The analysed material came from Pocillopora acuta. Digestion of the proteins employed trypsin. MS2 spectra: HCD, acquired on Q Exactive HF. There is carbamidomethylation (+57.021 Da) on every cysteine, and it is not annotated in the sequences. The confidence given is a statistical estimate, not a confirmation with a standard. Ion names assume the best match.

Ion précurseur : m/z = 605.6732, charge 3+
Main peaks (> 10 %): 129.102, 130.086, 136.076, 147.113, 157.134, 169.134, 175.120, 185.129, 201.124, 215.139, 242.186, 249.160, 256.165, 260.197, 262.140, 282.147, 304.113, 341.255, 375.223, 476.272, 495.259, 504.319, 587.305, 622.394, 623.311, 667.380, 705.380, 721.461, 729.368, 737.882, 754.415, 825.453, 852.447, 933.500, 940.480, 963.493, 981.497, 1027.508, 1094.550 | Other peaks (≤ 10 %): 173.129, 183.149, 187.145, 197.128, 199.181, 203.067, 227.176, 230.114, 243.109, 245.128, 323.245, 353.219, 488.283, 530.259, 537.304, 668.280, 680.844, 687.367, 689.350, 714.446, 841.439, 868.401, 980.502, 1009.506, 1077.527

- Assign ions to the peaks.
  129.102	y1-H2O
130.086	y1-NH3
147.113	y1
242.186	b2
262.140	y2
282.147	internal PPS
323.245	b3-H2O
341.255	b3
375.223	y3
476.272	y4
495.259	internal PPSVN
587.305	y5-NH3
622.394	b6
623.311	internal PPSVNQ
680.844	y12-NH3^2+
687.367	y6-H2O
689.350	y12^2+
705.380	y6
721.461	b7
729.368	y13-NH3^2+
737.882	y13^2+
852.447	y7
980.502	y8
981.497	y8 isotope
1077.527	y9-NH3
1094.550	y9

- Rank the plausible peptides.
  LKVPPSVNQFTQTLDK, probability 0.99

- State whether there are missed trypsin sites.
  1, namely after K2.

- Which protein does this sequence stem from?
  60S ribosomal protein L7a (PMEA_00021390, A0AAU9VTU9, Pocillopora meandrina), residues 80 to 95.